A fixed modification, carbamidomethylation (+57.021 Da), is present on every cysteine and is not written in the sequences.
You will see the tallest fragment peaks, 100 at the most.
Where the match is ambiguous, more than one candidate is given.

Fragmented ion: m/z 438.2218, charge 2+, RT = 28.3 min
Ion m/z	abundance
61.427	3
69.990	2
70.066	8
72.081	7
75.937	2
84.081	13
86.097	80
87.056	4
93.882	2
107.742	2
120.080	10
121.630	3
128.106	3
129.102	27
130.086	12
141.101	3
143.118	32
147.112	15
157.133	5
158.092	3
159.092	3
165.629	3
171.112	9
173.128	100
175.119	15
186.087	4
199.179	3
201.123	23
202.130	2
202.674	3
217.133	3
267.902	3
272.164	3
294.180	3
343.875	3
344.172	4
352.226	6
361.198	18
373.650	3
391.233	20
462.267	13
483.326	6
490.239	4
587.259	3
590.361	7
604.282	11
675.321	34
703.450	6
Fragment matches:
mz,ion
175.119,y1 +R
361.198,y2 +W
490.239,y3 +E
604.282,y4 +N
675.321,y5 +A
201.123,b2 +SL
272.164,b3 +A
158.092,y1-NH3
344.172,y2-NH3
587.259,y4-NH3
173.128,a2
186.087,internal-AN
86.097,imm(L/I)
87.056,imm(N)
159.092,imm(W)
Rank 1: SLANEWR
How sure: near certain
Mods: none | Elemental formula: C38H58N12O12 | Precursor mass error: -0.8 ppm | Explained intensity: 56% | Bond coverage: 5 of 6 | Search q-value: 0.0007
Probable co-eluting peptide: GLIKAPFK [z=2] - y1 147.112, b2 171.112, y2 294.180, y3 391.233, y4 462.267, b5 483.326, y6 703.450

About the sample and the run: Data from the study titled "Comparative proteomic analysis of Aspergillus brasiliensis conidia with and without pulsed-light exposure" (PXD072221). Taxonomy: Aspergillus brasiliensis CBS 101740. Sample details: strain: CBS 101740; material: conidia; treatment: pulsed light; dose: 1.24 J/cm2. Protein cleavage by trypsin. MS used: Q Exactive HF.